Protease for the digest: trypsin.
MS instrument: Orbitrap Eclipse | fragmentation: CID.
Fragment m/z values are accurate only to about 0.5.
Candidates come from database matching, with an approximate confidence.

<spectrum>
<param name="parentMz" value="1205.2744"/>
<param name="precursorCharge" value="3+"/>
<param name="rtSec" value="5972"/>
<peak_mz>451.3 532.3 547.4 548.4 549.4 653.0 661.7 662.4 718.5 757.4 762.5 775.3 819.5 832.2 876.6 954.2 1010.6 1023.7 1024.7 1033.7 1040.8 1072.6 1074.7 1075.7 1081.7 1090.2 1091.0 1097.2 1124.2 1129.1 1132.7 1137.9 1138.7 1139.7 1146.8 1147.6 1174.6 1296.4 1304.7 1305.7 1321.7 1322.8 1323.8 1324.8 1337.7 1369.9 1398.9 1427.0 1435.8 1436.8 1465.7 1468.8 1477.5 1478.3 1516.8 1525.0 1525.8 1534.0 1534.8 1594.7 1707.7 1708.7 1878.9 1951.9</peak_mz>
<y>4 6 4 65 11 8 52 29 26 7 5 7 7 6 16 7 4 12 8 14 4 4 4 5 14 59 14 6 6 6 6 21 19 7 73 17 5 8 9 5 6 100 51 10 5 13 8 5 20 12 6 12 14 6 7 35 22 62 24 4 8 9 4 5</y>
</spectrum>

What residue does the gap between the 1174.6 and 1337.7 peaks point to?
That is a gap of 163.1, so it matches tyrosine (Y) (residue mass 163.1).

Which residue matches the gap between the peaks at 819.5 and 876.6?
Between the peaks lies a gap of 57.1, matching glycine (G), for which the residue mass is 57.0.

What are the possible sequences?
VFVHGDDLSGFYQEIDENILPSDFGGTLPK(+304.21)
Estimated confidence: confident, 99%

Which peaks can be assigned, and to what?
451.3: y1, 548.4: y2, 549.4: y2 isotope, 661.7: y3 or y10(2+), 718.5: y11(2+), 762.5: y4, 819.5: y5, 832.2: y13(2+), 876.6: y6, 954.2: y15(2+), 1010.6: y16(2+), 1023.7: y7, 1024.7: y7 isotope, 1033.7: b18(2+), 1090.2: b19(2+), 1137.9: b20-H2O(2+), 1138.7: y8, 1139.7: y8 isotope, 1146.8: b20(2+), 1174.6: b11, 1304.7: y10-H2O, 1322.8: y10, 1323.8: y10 isotope, 1337.7: b12, 1369.9: b24(2+), 1427.0: b26(2+), 1435.8: y11, 1436.8: y11 isotope, 1465.7: b13, 1477.5: b27(2+), 1525.0: b28-H2O(2+), 1534.0: b28(2+), 1594.7: b14, 1707.7: b15, 1708.7: b15 isotope, 1951.9: b17

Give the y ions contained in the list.
y1, y2, y4, y5, y6, y7, y8, y10, y11, y13, y15 and y16.

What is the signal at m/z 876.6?
The identity of the m/z 876.6 peak is y6: the last 6 residues (GGTLPK), charge 1+.